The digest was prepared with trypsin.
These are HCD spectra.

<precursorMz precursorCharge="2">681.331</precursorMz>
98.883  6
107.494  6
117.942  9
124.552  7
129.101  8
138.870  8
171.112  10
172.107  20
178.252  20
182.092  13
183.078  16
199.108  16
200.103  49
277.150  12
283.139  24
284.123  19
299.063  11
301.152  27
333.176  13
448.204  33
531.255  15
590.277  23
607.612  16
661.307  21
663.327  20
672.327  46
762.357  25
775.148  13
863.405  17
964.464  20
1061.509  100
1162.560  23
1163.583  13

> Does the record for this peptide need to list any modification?
Yes. On the peptide: deamidation on N11.

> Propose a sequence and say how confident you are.
QATPTTTAAAN(+0.98)GEK
Probability correct: 0.99
Alternatives: n/a

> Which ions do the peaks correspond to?
333.176 = y3; 448.204 = y4; 590.277 = y6; 661.307 = y7; 762.357 = y8; 863.405 = y9; 964.464 = y10; 1061.509 = y11; 531.255 = y11++; 1162.560 = y12; 200.103 = b2; 301.152 = b3; 129.101 = y1-H2O; 182.092 = b2-H2O; 183.078 = b2-NH3; 283.139 = b3-H2O; 284.123 = b3-NH3; 172.107 = a2; 672.327 = p-H2O++; 171.112 = internal TP-CO; 199.108 = internal TP